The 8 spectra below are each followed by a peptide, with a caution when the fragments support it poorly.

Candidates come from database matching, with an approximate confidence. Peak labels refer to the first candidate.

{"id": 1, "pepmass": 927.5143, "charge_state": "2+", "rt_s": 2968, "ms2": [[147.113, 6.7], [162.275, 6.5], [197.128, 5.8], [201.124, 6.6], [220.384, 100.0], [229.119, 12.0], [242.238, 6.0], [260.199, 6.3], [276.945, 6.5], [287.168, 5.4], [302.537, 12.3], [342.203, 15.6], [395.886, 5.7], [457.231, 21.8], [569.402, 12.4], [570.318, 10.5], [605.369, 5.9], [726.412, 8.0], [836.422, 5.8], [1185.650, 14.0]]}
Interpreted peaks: 457.23 b4, 342.20 b3, 1185.65 y12, 569.40 y5, 229.12 b2, 570.32 b5, 726.41 b7, 147.11 y1, 201.12 a2, 260.20 y2
Leading candidate: [Formyl]-SIIDLVGASDGTQPLVLK
Conf.: fair, 70%
Other possibilities: S[Formyl]IIDLVGASDGTQPLVLK (speculative, 20%)
These differ only in where the modification sits.
Observed mass: 1853.014 Da

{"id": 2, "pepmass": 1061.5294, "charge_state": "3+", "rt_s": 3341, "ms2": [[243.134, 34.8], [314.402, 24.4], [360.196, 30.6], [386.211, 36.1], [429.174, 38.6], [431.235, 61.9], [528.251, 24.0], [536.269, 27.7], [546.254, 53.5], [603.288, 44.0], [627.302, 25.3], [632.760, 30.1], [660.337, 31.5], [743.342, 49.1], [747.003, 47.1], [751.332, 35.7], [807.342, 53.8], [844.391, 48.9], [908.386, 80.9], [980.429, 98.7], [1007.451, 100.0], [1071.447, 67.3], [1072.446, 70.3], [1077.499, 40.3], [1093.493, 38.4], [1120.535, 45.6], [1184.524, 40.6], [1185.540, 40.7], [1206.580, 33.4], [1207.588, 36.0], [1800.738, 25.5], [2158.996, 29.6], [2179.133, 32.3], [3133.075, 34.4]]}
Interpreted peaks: 1007.45 y10-CH4SO, 908.39 y9, 1072.45 y10 13C, 1071.45 y10, 431.24 y4, 807.34 y8, 546.25 y5, 743.34 y8-CH4SO, 844.39 y9-CH4SO, 1120.54 y11-CH4SO, 603.29 y6, 1184.52 y11, 360.20 y3, 528.25 y5-H2O
Leading candidate: EFSTVLPQGPANWNDLLLLYTGM[Oxidation]GDAANR via the M+3 peak
Conf.: good, 85%
Other possibilities: something unlisted (speculative, 15%)
Elemental formula: C141H215N37O45S
Backbone bonds with an ion: 8 of 28
Observed mass: 3181.566 Da (M+3 peak)

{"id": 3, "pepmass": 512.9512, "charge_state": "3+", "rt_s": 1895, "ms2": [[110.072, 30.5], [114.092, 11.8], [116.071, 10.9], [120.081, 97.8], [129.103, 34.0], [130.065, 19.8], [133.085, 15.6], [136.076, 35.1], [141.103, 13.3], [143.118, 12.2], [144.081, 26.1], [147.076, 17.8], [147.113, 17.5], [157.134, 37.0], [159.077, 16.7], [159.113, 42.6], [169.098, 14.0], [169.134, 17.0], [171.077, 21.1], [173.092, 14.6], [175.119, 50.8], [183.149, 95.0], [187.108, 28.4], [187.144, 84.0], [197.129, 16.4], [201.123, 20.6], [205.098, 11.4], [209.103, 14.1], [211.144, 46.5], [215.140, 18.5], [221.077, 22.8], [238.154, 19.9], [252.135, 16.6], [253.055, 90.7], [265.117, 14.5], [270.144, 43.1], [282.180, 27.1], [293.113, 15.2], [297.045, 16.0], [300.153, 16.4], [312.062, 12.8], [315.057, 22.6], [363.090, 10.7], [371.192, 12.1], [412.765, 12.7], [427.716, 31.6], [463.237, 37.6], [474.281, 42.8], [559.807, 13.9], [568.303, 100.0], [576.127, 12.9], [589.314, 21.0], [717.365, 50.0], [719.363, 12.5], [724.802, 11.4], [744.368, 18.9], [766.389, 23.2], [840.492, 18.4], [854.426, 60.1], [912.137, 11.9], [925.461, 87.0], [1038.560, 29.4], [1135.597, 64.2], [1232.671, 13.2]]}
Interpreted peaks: 925.46 y7, 854.43 y6, 175.12 y1, 463.24 y7++, 427.72 y6++, 110.07 H immonium, 1038.56 y8
Leading candidate: LKQQLAEQHRER via the M+1 peak
Conf.: tentative, 55%
Other possibilities: something unlisted (tentative, 45%)
Observed mass: 1535.832 Da (M+1 peak)

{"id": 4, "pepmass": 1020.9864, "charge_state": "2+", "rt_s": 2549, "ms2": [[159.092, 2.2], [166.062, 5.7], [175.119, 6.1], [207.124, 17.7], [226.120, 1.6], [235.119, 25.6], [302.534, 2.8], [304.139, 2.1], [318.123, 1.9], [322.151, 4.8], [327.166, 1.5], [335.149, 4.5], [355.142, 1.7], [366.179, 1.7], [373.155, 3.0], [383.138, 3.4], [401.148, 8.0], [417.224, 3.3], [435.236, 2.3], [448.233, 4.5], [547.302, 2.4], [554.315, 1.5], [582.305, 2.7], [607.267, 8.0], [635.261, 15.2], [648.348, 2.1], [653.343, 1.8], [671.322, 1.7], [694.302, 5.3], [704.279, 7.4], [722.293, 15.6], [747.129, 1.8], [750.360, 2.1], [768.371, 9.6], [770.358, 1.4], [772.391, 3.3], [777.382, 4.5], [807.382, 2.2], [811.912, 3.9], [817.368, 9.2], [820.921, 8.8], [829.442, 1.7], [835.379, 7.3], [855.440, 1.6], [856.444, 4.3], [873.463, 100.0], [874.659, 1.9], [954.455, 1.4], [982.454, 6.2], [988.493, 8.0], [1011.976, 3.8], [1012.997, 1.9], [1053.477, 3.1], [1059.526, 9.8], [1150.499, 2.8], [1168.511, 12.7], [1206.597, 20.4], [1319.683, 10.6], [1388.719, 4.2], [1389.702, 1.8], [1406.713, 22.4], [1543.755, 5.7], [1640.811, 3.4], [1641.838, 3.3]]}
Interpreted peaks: 873.46 y7, 235.12 PH internal, 1406.71 y12, 1206.60 y10, 207.12 PH-CO internal, 722.29 b7, 635.26 b6, 1168.51 b11, 1319.68 y11, 1059.53 y9, 817.37 b8-H2O, 820.92 y14++, 401.15 b4, 607.27 a6, 988.49 y8, 704.28 b7-H2O, 835.38 b8, 982.45 b9, 175.12 y1, 1543.76 y13, 694.30 a7, 322.15 PHS internal, 335.15 y2, 448.23 y3, 856.44 y7-NH3, 1388.72 y12-H2O, 811.91 y14-H2O++, 1011.98 prec-H2O++, 1640.81 y14, 383.14 b4-H2O, 772.39 y13++, 1053.48 b10, 373.16 a4, 1150.50 b11-H2O, 582.31 PHSLF internal, 547.30 y4, 435.24 SLPH internal, 807.38 a8, 304.14 PHS-H2O internal, 648.35 y5, 318.12 y2-NH3, 653.34 PHSLFA internal, 1389.70 y12-NH3, 855.44 y7-H2O, 226.12 PQ internal, 327.17 PQT internal, 954.46 a9
Leading candidate: C[Pyro-carbamidomethyl]GSLPHSLFADPQTVIC[Carbamidomethyl]R
Conf.: fair, 70%
Other possibilities: something unlisted (speculative, 30%)
Observed mass: 2039.958 Da

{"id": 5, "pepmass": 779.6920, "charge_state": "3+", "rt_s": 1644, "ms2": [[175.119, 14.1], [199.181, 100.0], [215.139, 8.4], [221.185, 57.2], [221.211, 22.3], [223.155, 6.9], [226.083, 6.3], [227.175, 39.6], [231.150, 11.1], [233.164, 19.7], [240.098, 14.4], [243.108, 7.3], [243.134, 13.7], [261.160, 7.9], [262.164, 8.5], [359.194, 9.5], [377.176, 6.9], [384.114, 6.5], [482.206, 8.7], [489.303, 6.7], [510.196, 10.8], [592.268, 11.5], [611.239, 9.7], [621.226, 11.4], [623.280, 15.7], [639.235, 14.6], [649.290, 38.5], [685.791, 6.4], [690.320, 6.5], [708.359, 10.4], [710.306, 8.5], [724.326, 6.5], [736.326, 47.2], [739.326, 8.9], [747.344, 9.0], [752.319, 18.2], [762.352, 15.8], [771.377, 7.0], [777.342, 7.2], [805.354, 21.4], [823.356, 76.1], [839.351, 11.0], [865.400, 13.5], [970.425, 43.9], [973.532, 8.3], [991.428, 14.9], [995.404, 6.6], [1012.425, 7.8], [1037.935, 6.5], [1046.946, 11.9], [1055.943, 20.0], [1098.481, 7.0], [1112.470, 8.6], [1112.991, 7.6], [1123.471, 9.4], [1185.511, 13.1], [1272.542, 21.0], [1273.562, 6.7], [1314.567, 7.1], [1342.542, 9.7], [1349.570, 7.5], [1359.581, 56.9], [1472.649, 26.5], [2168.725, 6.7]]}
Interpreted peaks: 199.18 a2, 823.36 y8, 1359.58 y13, 736.33 y7, 970.43 y9, 227.18 b2, 649.29 y6, 1472.65 y14, 805.35 y15++, 1272.54 y12, 1055.94 y20++, 991.43 y19++, 175.12 y1, 243.13 LE internal, 865.40 b8, 1185.51 y11, 1046.95 y20-H2O++, 592.27 y5, 1342.54 y13-NH3, 1112.47 y21++, 215.14 LE-CO internal, 1098.48 y10, 377.18 y3
Leading candidate: LLEGEDAHLSSSQFSSGSQS[Formyl]SR
Conf.: tentative, 45%
Other possibilities: LLEGEDAHLSSSQFSSGSQSS[Formyl]R (tentative, 40%); something unlisted (speculative, 15%)
These differ only in where the modification sits.
Source protein: Keratin, type I cytoskeletal 14 (KRT14, P02533)
Observed mass: 2336.054 Da

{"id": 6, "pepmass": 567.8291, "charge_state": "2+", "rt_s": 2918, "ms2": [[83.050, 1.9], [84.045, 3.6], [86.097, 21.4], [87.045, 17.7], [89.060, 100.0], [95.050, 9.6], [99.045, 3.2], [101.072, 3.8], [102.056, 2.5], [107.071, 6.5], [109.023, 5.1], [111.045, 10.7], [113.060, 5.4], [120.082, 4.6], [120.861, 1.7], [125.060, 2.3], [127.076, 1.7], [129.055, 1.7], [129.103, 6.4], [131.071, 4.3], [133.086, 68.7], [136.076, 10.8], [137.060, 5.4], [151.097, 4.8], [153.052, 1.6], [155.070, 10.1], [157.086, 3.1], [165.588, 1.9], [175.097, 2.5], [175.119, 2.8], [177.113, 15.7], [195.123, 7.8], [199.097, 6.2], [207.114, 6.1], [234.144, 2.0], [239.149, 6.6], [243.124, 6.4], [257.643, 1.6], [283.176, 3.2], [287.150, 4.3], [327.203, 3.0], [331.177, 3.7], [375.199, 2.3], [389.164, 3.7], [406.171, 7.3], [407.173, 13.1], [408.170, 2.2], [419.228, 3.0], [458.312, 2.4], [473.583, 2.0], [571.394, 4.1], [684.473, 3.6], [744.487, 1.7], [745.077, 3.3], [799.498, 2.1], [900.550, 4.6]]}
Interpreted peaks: 86.10 L/I immonium, 136.08 Y immonium, 207.11 a2, 900.55 y8, 571.39 y5, 684.47 y6, 175.12 y1, 458.31 y4, 799.50 y7
Leading candidate: AYTDLLAVLR
Conf.: good, 85%
Other possibilities: something unlisted (speculative, 15%)
Elemental formula: C52H87N13O15
Backbone bonds with an ion: 6 of 9
Source protein: non-specific serine/threonine protein kinase (BN1205_056070, B9QIR6)
Observed mass: 1133.644 Da

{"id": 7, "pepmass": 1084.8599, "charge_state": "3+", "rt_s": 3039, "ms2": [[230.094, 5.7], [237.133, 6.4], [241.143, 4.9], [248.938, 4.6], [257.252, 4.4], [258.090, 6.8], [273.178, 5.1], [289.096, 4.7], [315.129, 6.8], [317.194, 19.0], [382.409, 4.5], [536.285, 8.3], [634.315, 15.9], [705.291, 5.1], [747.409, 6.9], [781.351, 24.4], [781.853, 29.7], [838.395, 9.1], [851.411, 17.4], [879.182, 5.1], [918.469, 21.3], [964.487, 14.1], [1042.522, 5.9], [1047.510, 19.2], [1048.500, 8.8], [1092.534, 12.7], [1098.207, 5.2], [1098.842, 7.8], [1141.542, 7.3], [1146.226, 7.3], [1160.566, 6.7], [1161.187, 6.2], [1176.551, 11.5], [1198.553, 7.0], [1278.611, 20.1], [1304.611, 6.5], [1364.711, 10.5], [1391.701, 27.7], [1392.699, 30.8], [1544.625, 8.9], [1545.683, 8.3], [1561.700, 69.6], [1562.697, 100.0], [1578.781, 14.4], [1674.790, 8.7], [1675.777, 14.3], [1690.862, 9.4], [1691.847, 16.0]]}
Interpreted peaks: 1562.70 y14 13C, 1561.70 y14, 1392.70 b12 13C, 781.85 y14++ 13C, 1391.70 b12, 781.35 y14++, 918.47 y9, 1278.61 b11, 1047.51 y10, 317.19 y3, 851.41 b7, 634.32 y6, 964.49 b8, 1092.53 b9, 1176.55 y11, 1690.86 b14, 1674.79 y15, 536.29 b5, 747.41 y7, 258.09 PC[Carbamidomethyl] internal, 315.13 QEG internal, 1304.61 y12, 237.13 b2, 230.09 PC[Carbamidomethyl]-CO internal, 289.10 C[Carbamidomethyl]Q internal
Leading candidate: HVLGEWEIQEGLWLPC[Carbamidomethyl]QEEGNLTTDAAR via the M+1 peak
Conf.: firm, 99%
Elemental formula: C142H215N39O47S
Backbone bonds with an ion: 16 of 27
Source protein: Dipeptidyl peptidase 1 (BN1205_055330, B9QIL3)
Observed mass: 3251.558 Da (M+1 peak)

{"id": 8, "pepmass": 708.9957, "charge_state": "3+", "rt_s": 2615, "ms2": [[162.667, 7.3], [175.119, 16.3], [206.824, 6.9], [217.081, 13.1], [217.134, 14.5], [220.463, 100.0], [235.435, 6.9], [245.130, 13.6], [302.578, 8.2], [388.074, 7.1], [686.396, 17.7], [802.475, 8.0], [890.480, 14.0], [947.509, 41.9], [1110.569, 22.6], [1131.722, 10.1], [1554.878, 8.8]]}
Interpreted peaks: 947.51 y9, 1110.57 y10, 686.40 y6, 175.12 y1, 890.48 y8, 217.08 b2
Leading candidate: SEAC[Carbamidomethyl]SAYPFYGGFNANLVR via the M+2 peak
Conf.: good, 90%
Elemental formula: C95H135N25O29S
Backbone bonds with an ion: 6 of 18
Source protein: Putative transmembrane protein (BN1205_051880, B9QH52)
Observed mass: 2123.965 Da (M+2 peak)

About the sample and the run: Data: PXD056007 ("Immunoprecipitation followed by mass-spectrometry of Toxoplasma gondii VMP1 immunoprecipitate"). Species: Toxoplasma gondii RH. Experimental condition: strain: RH TIR1; material: tachyzoites grown in human foreskin fibroblasts; genotype: VMP1 auxin-inducible degron, HA-tagged; treatment: no auxin (IAA); time: 48 h post-infection; extract: anti-HA immunoprecipitate. Peptides were produced with trypsin as the protease. Precursors were fragmented using HCD; instrument: Q Exactive HF.